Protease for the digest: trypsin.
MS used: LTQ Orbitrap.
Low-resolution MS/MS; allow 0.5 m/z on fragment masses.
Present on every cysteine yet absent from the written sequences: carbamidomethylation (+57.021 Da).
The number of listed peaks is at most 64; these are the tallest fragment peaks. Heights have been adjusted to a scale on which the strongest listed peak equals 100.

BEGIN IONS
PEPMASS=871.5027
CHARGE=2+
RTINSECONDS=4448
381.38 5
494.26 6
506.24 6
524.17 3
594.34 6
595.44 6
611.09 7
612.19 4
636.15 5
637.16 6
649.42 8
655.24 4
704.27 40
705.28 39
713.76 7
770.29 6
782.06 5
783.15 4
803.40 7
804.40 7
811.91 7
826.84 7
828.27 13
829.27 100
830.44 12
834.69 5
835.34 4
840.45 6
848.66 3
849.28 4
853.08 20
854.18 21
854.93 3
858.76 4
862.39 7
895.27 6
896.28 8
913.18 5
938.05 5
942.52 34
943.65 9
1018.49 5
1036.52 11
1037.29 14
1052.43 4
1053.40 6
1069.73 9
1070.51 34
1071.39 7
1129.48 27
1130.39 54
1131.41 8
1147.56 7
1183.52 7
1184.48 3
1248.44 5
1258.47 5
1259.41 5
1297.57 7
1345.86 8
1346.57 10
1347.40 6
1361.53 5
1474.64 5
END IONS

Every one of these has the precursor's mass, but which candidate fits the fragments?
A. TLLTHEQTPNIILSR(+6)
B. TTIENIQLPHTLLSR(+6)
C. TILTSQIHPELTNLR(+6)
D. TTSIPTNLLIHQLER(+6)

Select B (TTIENIQLPHTLLSR(+6)). The number of matched b and y ions is 6 for A, 16 for B, 1 for C and 2 for D.

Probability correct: 99%
Marked peaks: 494.26 = y4, 649.42 = y11 2+, 655.24 = b6-NH3, 713.76 = y12 2+, 770.29 = y13 2+, 829.27 = y7, 830.44 = y7 iso1, 862.39 = parent-H2O 2+, 895.27 = b8-H2O, 896.28 = b8-NH3, 913.18 = b8, 942.52 = y8, 943.65 = y8 iso1, 1052.43 = y9-H2O, 1053.40 = y9-NH3, 1070.51 = y9, 1071.39 = y9 iso1, 1129.48 = b10-H2O, 1130.39 = b10-NH3, 1131.41 = b10-NH3 iso1, 1147.56 = b10, 1183.52 = y10, 1184.48 = y10 iso1, 1248.44 = b11, 1297.57 = y11, 1361.53 = b12, 1474.64 = b13